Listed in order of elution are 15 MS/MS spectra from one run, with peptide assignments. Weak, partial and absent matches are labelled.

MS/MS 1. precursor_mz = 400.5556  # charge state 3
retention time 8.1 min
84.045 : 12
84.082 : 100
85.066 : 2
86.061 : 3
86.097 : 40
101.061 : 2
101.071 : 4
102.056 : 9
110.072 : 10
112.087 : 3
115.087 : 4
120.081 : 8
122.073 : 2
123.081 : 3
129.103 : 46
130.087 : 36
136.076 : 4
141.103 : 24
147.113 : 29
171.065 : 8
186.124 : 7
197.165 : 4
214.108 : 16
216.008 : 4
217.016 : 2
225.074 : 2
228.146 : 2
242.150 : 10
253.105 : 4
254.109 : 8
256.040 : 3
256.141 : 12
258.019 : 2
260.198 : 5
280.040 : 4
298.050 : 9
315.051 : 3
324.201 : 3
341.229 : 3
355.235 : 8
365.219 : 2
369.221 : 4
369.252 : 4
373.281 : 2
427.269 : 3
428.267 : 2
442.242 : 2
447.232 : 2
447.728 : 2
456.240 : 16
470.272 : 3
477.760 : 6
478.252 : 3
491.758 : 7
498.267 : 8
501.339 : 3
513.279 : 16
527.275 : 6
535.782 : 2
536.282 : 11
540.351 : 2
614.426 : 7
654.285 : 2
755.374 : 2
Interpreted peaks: y(1) +K 147.11; b(2) +[+27.9949]-AR 256.14; b(3) +L 369.22; b(4) +E 498.27; b(6) +QE 755.37; b(7)++ +R 456.24; b(8)++ +A 491.76; b(9)++ +A 527.28; y(1)-H2O 129.10; y(1)-NH3 130.09; y(4)-NH3 428.27; b(7)-H2O++ 447.23; b(7)-NH3++ 447.73; a(2) 228.15; a(3) 341.23; a(4) 470.27; imm E-H2O 84.05; imm K-NH3 84.08; imm L/I 86.10; imm Q 101.07; imm E 102.06; imm R-NH3 112.09
Best hit: [+27.9949]-ARLEQERAAK - uncertain

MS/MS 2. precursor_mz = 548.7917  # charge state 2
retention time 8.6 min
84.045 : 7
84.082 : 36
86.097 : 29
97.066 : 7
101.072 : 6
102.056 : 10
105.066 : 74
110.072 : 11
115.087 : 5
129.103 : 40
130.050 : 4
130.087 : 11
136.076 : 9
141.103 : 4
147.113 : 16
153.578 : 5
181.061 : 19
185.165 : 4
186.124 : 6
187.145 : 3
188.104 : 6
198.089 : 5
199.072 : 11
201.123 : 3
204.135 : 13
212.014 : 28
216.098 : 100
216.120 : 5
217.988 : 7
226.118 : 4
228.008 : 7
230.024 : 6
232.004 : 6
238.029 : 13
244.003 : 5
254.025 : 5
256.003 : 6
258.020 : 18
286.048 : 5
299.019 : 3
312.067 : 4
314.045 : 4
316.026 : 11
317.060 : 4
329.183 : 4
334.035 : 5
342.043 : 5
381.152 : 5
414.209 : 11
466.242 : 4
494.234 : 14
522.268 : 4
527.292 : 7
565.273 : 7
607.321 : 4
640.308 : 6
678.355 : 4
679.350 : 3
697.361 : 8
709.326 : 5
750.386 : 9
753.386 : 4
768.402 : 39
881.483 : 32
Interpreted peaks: y(1) +K 147.11; y(2) +G 204.14; y(6) 697.36; y(7) +A 768.40; y(8) +I 881.48; b(2) +SQ 216.10; b(3) +I 329.18; b(6) +ADH[+57.0215] 709.33; y(1)-H2O 129.10; y(1)-NH3 130.09; y(2)-H2O 186.12; y(6)-H2O 679.35; y(7)-H2O 750.39; b(2)-H2O 198.09; b(2)-NH3 199.07; a(2) 188.10; internal ADH[+57.0215] 381.15; internal IADH[+57.0215] 494.23; imm Q-NH3 84.05; imm K-NH3 84.08; imm L/I 86.10; imm Q 101.07; imm H 110.07
Best hit: SQIADH[+57.0215]LAGK - uncertain; SQIAD[+57.0215]HLAGK - outside chance
The doubt is over which residue is modified.

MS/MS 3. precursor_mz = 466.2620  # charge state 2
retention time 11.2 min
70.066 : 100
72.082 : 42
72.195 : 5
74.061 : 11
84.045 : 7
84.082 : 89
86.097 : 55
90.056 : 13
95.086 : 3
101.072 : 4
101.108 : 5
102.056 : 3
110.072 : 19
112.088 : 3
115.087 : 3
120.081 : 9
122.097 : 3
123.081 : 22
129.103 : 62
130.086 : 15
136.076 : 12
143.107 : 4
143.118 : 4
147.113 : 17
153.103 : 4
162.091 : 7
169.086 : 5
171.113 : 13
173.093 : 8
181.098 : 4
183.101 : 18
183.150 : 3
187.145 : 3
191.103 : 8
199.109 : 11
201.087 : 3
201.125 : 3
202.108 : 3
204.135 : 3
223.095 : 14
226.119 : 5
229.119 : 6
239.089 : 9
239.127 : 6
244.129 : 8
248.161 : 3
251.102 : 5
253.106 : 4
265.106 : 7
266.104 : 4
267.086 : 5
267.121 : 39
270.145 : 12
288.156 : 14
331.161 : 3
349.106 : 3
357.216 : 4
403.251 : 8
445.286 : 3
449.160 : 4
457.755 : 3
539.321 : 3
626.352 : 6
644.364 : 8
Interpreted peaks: y(1) +A 90.06; y(2) +T 191.10; y(3) +P 288.16; b(2) +KD 244.13; b(3) +I 357.22; b(6) +VTS 644.36; y(2)-H2O 173.09; y(3)-H2O 270.15; b(2)-H2O 226.12; b(5)-H2O 539.32; b(6)-H2O 626.35; a(1) 101.11; imm P 70.07; imm V 72.08; imm T 74.06; imm K-NH3 84.08; imm L/I 86.10
Best hit: KDIVTSPTA - favoured

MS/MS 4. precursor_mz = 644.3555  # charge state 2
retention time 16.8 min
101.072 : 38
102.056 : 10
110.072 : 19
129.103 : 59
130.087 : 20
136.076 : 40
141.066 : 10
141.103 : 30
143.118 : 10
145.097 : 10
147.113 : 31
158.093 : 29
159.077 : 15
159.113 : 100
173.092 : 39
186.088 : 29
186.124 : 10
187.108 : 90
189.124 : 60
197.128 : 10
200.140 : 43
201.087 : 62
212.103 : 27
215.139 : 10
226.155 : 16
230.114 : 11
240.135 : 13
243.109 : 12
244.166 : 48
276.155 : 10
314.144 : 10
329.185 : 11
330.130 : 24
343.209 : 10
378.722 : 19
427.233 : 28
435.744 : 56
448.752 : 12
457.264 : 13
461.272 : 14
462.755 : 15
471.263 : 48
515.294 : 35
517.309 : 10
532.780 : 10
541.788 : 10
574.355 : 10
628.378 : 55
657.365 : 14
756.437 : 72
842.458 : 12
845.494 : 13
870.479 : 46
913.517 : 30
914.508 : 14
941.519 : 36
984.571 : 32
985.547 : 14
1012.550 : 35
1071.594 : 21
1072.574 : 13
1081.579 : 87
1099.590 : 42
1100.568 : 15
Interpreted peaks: y(2) +VA 189.12; y(3) +S 276.16; b(2) +VS 187.11; b(3) +R 343.21; b(5) +TA 515.29; b(6) +L 628.38; b(7) +Q 756.44; b(7)++ 378.72; b(8) +N 870.48; b(8)++ 435.74; b(9) +A 941.52; b(9)++ 471.26; b(10) +A 1012.55; b(11) +S 1099.59; y(4)-H2O 329.19; b(4)-NH3 427.23; b(11)-H2O 1081.58; b(11)-NH3++ 541.79; a(2) 159.11; a(9) 913.52; a(11) 1071.59; internal AS-H2O 141.07; internal TA-CO 145.10; internal NA-CO 158.09; internal AS 159.08; internal TA 173.09; internal NA 186.09; internal AAS-H2O 212.10; internal AAS 230.11; internal QN 243.11; internal QNA 314.14; imm Q 101.07
Best hit: VSRTALQNAASVA - secure
Molecular formula: C53H94N18O19 | Protein match: Chaperonin GroEL (groEL, A0A0K2G9S5) | Species: Nitrospira moscoviensis

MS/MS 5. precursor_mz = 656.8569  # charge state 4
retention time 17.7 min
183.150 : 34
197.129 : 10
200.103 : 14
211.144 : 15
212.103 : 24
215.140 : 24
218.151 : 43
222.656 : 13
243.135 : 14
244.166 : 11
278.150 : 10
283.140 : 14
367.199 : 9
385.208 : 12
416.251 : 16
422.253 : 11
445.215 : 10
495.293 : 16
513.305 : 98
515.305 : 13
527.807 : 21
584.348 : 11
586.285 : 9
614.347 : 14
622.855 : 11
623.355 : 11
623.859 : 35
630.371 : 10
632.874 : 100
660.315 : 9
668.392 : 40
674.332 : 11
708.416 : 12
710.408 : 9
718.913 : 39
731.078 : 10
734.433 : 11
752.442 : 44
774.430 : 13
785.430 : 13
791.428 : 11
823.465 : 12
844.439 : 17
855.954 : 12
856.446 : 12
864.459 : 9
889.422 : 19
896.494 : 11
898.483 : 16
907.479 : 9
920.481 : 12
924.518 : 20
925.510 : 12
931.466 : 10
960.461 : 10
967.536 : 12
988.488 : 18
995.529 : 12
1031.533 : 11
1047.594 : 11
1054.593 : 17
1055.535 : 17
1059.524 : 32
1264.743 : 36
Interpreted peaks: y(2) +AK 218.15; y(4) +PT 416.25; y(5) +P 513.31; y(6) +T 614.35; y(11) 1054.59; y(11)++ 527.81; y(12)++ +I 584.35; y(13) +P 1264.74; y(13)++ 632.87; y(13)+++ 422.25; y(14)++ +A 668.39; y(15)++ +T 718.91; y(23)+++ 731.08; b(6) 660.32; b(8) +LA 844.44; b(9) +S 931.47; b(10) +G 988.49; b(11) +A 1059.52; b(18)++ 856.45; y(5)-H2O 495.29; y(13)-H2O++ 623.86; y(15)-NH3++ 710.41; y(16)-NH3++ 774.43; b(11)-CH4SO 995.53; a(11) 1031.53; internal PI-CO 183.15; internal AQ 200.10; internal PI 211.14; internal ATPP 367.20
Best hit: VAM[+15.9949]DARLASGAQTAPIAARAATPPTAK via the M+1 peak - secure
Molecular formula: C111H191N35O36S | Protein match: Peptidase C14 caspase domain-containing protein (NITMOv2_3684, A0A0K2GGK9) | Species: Nitrospira moscoviensis

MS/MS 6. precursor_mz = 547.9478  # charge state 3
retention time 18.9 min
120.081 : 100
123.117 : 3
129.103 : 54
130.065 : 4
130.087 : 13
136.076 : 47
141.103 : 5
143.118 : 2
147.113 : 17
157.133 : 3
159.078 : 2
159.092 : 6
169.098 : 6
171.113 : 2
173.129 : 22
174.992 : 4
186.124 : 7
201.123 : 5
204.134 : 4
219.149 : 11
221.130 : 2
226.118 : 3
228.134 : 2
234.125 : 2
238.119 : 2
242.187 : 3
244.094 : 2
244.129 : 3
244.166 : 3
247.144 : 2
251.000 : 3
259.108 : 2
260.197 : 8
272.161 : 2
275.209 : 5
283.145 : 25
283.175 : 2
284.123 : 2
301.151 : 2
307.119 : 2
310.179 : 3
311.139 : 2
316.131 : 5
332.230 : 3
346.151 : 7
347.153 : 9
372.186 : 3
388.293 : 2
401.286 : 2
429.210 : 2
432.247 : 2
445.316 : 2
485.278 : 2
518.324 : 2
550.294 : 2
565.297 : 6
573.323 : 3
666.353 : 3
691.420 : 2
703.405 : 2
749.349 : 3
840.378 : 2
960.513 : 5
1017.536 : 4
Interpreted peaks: y(1) +K 147.11; y(2) +K[+57.0215] 332.23; y(3) +L 445.32; y(5) +EE 703.41; y(7) +AW 960.51; y(8) +G 1017.54; y(9)++ +K 573.32; y(11)++ +AD 666.35; b(2) +FY 311.14; y(1)-H2O 129.10; y(1)-NH3 130.09; a(2) 283.15; internal KG 186.12; internal DK 244.13; internal DKG 301.15; internal WE 316.13; internal ADKG 372.19; imm F 120.08; imm Y 136.08; imm W 159.09
Best hit: FYADKGAWEELK[+57.0215]K - outside chance; FYADKGAWE[+57.0215]ELKK - outside chance; FYADKGAWEE[+57.0215]LKK - outside chance
The doubt is over which residue is modified.

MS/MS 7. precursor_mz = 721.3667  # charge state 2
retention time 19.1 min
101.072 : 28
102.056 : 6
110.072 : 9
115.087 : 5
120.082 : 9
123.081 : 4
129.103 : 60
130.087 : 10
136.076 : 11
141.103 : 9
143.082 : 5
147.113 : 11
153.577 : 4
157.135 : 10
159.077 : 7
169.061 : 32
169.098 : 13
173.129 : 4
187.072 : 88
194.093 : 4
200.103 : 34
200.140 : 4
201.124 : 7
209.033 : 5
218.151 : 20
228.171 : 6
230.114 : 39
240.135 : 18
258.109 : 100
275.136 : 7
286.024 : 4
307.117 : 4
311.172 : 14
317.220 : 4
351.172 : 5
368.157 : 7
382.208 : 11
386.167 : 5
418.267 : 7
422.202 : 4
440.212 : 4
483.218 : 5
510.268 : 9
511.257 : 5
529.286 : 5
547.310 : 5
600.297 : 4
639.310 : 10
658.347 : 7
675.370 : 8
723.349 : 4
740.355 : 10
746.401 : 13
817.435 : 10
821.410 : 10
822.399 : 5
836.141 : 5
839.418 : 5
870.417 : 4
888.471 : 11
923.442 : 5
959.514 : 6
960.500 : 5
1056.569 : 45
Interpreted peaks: y(2) +KA 218.15; y(3) +V 317.22; y(4) +T 418.27; y(5) +E 547.31; y(6) +Q 675.37; y(7) +A 746.40; y(8) +A 817.44; y(9) +A 888.47; y(10) +A 959.51; y(11) +P 1056.57; b(2) +[+27.9949]-SA 187.07; b(3) +A 258.11; b(4) +Q 386.17; b(5) +P 483.22; y(2)-H2O 200.14; y(2)-NH3 201.12; y(6)-NH3 658.35; b(2)-H2O 169.06; b(4)-H2O 368.16; a(2) 159.08; a(3) 230.11; internal AA-CO 115.09; internal PA-CO 141.10; internal AA 143.08; internal PA 169.10; internal AQ 200.10; internal VK 228.17; internal PAA 240.14; internal PAAA 311.17; internal PAAAA 382.21; internal PAAAAQ 510.27; imm Q 101.07; imm E 102.06
Best hit: [+27.9949]-SAAQPAAAAQETVKA - probable
Molecular formula: C60H100N18O23 | Protein match: Large ribosomal subunit protein bL19 (rplS, A0A0K2GG95) | Species: Nitrospira moscoviensis

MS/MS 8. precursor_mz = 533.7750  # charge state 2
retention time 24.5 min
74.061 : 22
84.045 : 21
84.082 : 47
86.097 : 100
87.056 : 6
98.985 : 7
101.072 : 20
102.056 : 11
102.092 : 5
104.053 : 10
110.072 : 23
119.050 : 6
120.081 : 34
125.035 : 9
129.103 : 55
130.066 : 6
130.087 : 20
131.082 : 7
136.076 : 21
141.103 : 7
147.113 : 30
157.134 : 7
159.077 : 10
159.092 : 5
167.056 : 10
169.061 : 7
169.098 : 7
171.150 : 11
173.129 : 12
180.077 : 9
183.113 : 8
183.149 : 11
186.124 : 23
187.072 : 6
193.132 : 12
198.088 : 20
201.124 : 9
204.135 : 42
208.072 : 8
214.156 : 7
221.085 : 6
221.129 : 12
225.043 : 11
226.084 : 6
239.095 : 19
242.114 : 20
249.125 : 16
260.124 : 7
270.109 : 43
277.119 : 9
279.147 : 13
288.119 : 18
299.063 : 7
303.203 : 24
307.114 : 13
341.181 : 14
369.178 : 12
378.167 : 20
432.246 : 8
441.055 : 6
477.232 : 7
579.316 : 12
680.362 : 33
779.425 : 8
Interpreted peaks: y(1) +K 147.11; y(2) +G 204.14; y(3) +V 303.20; y(4) +E 432.25; y(5) +F 579.32; y(6) +T 680.36; y(7) +V 779.43; b(2) +[+27.9949]-TG 187.07; b(3) +T 288.12; y(1)-H2O 129.10; y(1)-NH3 130.09; y(2)-H2O 186.12; b(2)-H2O 169.06; b(3)-H2O 270.11; b(4)-H2O 369.18; a(1) 102.06; a(2) 159.08; a(3) 260.12; internal TFE 378.17; internal VTFE 477.23; imm T 74.06; imm E-H2O 84.05; imm K-NH3 84.08; imm F 120.08
Best hit: [+27.9949]-TGTVTFEVGK - probable
Molecular formula: C47H75N11O17 | Protein match: Large ribosomal subunit protein uL1 (rplA, A0A0K2G9K8) | Species: Nitrospira moscoviensis

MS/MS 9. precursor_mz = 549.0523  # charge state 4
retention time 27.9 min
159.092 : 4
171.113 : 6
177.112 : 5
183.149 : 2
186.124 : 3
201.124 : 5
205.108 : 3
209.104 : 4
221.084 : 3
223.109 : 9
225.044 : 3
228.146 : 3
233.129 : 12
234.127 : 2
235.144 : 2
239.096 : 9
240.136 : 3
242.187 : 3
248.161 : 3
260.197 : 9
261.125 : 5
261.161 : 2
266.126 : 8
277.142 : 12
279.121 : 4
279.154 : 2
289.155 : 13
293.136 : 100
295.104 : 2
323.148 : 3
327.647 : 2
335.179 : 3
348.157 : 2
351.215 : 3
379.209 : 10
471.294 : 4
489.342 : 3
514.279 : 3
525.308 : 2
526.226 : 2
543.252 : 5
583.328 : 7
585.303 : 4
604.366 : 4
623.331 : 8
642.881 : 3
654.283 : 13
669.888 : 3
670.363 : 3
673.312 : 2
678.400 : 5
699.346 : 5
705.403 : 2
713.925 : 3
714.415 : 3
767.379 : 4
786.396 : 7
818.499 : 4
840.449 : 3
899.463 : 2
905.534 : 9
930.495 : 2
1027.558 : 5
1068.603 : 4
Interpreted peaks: y(2) +TK 248.16; y(4) +LK 489.34; y(5) +D 604.37; y(7) +TI 818.50; y(8) +S 905.53; y(9) +Y 1068.60; y(10)++ +P 583.33; b(2) +AH 209.10; b(3) +G 266.13; b(4) +I 379.21; b(6) +PF 623.33; b(7) +Y 786.40; b(10)++ +VAA 514.28; a(4) 351.22
Best hit: AHGIPFYVAAPYSTIDLKTK via the M+1 peak - secure
Molecular formula: C104H158N24O28 | Protein match: Methylthioribose-1-phosphate isomerase (mtnA, A0A0K2GCA0) | Species: Nitrospira moscoviensis

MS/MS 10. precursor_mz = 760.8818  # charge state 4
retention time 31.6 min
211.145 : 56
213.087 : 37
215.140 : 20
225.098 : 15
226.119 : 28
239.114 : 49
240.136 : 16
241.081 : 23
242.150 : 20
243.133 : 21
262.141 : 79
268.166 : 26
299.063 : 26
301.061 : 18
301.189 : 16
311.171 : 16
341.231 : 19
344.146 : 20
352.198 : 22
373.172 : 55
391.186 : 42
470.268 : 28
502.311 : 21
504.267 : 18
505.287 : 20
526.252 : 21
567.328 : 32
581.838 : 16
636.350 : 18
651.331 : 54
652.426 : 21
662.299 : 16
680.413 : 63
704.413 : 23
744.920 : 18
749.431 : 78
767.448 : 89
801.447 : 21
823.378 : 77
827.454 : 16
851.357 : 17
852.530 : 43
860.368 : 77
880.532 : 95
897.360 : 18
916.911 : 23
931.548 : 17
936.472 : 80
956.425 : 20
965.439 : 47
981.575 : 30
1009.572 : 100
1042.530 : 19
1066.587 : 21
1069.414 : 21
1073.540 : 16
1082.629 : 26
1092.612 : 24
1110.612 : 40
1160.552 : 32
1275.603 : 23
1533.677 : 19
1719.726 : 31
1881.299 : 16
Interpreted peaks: y(2) +DK 262.14; y(3) +E 391.19; y(4) +I 504.27; y(5) +F 651.33; y(7) +GD 823.38; y(8) +L 936.47; y(9) +H 1073.54; y(10) +S 1160.55; y(11) +D 1275.60; y(13) +EE 1533.68; y(15) +GE 1719.73; y(15)++ 860.37; y(16)++ +I 916.91; y(17)++ +P 965.44; b(3) +IAR 341.23; b(4) +E 470.27; b(5) +P 567.33; b(6) +I 680.41; b(7) +S 767.45; b(8) +L 880.53; b(9) +E 1009.57; b(9)++ 505.29; b(10) +T 1110.61; y(3)-H2O 373.17; y(15)-H2O++ 851.36; y(17)-H2O++ 956.43; b(7)-H2O 749.43; b(10)-H2O 1092.61; b(14)-H2O++ 744.92; a(8) 852.53; a(9) 981.58; a(10) 1082.63; internal PI 211.15; internal LE-CO 215.14; internal SH 225.10; internal LE 243.13; internal PIG 268.17; internal PIGEE 526.25
Best hit: IAREPISLETPIGEEEDSHLGDFIEDK via the M+1 peak - secure
Molecular formula: C132H207N33O49 | Protein match: RNA polymerase sigma factor SigA (rpoD, A0A0K2G9K6) | Species: Nitrospira moscoviensis

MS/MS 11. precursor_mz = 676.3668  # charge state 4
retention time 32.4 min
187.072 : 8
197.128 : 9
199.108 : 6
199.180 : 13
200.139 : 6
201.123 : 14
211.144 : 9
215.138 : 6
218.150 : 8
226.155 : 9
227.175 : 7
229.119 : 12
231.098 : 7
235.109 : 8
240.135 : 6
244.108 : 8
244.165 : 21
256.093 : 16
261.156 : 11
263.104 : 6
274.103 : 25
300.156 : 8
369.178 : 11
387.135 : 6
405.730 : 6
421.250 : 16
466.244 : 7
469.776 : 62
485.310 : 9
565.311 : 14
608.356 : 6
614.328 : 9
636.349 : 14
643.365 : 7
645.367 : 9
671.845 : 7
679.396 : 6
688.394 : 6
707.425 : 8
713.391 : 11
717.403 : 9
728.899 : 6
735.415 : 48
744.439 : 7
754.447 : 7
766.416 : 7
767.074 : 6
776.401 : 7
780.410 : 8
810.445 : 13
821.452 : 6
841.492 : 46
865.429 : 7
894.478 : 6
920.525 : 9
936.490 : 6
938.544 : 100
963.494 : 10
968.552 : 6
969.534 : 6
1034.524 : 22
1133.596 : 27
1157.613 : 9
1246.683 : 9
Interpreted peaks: y(3) +GGK 261.16; y(6) +IRD 645.37; y(7) +V 744.44; y(8) +P 841.49; y(8)++ 421.25; y(9) +P 938.54; y(9)++ 469.78; y(12)++ +ASM 614.33; y(13)++ +D 671.85; b(6) 636.35; b(7) +V 735.42; b(10) +PSD 1034.52; b(11) +V 1133.60; b(12) +I 1246.68; y(9)-H2O 920.53; b(4)-NH3 369.18; b(7)-H2O 717.40; b(14)-H2O++ 728.90; a(3) 244.17; a(6) 608.36; a(7) 707.43; internal DA 187.07; internal VP 197.13; internal II-CO 199.18; internal ID-CO 201.12; internal IT 215.14; internal II 227.18; internal ID 229.12; internal DAS-H2O 256.09; internal DAS 274.10; internal IDA 300.16; internal TNLH 466.24
Best hit: GITNLHVPSDVIIDASMPPVIRDGGK via the M+1 peak - probable
Molecular formula: C118H197N33O37S | Protein match: Isocitrate dehydrogenase [NADP] (idh, A0A0K2G8E9) | Species: Nitrospira moscoviensis

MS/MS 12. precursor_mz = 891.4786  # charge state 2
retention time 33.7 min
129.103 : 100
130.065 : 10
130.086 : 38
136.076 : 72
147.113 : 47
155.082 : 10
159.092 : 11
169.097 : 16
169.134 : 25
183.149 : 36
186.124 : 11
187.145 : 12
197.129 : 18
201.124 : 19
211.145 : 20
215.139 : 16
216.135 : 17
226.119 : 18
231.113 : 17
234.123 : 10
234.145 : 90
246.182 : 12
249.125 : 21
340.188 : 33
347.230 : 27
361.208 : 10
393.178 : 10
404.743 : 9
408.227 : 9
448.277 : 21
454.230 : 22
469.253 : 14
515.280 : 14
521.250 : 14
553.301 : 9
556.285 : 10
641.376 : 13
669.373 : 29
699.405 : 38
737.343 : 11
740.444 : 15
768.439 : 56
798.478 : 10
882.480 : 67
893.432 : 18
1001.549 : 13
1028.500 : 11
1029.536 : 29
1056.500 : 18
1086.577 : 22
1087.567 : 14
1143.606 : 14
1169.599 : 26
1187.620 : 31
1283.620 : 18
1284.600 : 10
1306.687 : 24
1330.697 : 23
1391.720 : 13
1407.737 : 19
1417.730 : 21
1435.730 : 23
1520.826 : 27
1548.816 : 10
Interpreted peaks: nothing assigned
Best hit: none found

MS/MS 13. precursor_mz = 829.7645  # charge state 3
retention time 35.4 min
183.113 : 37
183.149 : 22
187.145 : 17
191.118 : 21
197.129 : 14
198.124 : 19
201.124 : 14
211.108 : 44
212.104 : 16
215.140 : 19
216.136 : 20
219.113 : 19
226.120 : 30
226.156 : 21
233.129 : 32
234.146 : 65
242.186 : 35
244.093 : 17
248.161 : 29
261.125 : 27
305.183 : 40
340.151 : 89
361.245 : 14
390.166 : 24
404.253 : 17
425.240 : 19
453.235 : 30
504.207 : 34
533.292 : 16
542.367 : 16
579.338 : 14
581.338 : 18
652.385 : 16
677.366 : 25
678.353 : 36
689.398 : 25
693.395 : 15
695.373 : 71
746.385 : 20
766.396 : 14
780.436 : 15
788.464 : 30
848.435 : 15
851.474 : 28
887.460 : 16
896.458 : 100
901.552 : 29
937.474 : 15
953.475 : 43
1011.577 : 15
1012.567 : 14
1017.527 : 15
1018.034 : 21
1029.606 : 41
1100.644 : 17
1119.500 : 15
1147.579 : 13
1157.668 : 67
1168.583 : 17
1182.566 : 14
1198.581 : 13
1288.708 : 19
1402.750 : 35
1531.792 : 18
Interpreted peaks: nothing assigned
Best hit: none found

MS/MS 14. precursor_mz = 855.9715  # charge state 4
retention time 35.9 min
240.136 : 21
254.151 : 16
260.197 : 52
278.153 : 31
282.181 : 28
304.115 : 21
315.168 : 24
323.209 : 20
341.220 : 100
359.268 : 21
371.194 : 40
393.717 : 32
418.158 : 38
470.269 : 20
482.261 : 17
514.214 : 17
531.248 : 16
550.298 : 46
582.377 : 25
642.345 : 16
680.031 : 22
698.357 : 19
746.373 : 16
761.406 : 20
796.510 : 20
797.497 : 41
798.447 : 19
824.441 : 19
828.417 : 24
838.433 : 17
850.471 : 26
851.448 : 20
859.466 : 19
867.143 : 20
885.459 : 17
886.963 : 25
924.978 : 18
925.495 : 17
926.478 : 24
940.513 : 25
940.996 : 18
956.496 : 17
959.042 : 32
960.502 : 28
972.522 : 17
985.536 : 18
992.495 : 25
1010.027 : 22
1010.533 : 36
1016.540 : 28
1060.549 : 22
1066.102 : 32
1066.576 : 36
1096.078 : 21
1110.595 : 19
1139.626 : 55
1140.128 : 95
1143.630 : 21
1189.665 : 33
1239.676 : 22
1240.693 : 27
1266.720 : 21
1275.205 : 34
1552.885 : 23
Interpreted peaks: y(2) +IK 260.20; y(3) +V 359.27; y(8) 797.50; y(14) 1552.89; y(17)++ +NHL 959.04; y(18)++ +D 1016.54; y(19)++ +V 1066.10; y(20)++ +F 1139.63; y(22)++ +TV 1239.68; y(23)++ +A 1275.21; y(23)+++ 850.47; b(3) +NLL 341.22; b(3)-H2O 323.21; prec-NH3++++ 851.45; internal STD 304.12; internal LNS 315.17; internal NSTD 418.16; y(20)++ M+1 1140.13
Best hit: NLLNSTDIATVFVDNHLHITRFTPQAAAVIK via the M+1 peak - probable
Molecular formula: C154H247N43O45 | Protein match: protein-glutamate O-methyltransferase (NITMOv2_3903, A0A0K2GH53) | Species: Nitrospira moscoviensis

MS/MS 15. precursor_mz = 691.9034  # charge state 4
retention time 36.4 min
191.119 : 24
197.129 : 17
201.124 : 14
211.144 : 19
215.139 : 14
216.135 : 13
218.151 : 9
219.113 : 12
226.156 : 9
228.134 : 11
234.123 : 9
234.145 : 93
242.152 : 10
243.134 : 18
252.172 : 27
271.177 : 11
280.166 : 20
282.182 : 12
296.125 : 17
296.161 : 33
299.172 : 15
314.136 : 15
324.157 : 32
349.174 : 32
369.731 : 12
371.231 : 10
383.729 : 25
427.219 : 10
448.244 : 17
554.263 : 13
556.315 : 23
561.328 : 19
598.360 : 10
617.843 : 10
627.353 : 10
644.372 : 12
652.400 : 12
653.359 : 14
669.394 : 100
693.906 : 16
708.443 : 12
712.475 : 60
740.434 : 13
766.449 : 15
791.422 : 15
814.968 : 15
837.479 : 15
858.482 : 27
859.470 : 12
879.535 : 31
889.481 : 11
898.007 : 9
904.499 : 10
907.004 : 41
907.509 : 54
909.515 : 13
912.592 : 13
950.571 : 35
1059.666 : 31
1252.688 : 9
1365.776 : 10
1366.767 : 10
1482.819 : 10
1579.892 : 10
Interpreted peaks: y(2) +SK 234.15; y(3) +D 349.17; y(4) +V 448.24; y(5) +L 561.33; y(7) +TE 791.42; y(8) +L 904.50; y(12)++ 644.37; y(13)++ +V 693.91; y(15)++ +EL 814.97; y(16)++ +S 858.48; y(17)++ +P 907.00; b(4) 299.17; b(6) +KE 556.32; b(7) +I 669.39; b(8) +P 766.45; b(8)++ 383.73; b(9) +L 879.54; b(10) +A 950.57; y(2)-H2O 216.14; y(17)-H2O++ 898.01; a(4) 271.18; internal LT-H2O 197.13; internal IP 211.14; internal LT 215.14; internal AGV 228.13; internal EI 243.13; internal PLA 282.18; internal PSE-H2O 296.13; internal PSE 314.14; internal KEI 371.23; internal PSEL 427.22; y(17)++ M+1 907.51
Best hit: AAGVKEIPLAPSELVGRAVLTELVDSK via the M+2 peak - secure
Molecular formula: C123H212N32O39 | Protein match: DNA-directed RNA polymerase subunit beta (rpoB, A0A0K2GAJ6) | Species: Nitrospira moscoviensis

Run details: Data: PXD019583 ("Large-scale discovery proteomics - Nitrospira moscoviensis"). The sample originates from Nitrospira moscoviensis. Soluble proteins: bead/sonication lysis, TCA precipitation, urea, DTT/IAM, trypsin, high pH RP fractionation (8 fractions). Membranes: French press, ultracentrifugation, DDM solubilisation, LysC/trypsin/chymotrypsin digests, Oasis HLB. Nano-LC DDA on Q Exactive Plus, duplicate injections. Sample details: strain: M-1; genome: NZ_CP011801.1; material: cells; medium: NOB mineral salts medium with nitrite; setting: membrane bioreactor, steady state; extract: membrane protein fraction (DDM solubilised). The enzyme used for digestion was trypsin.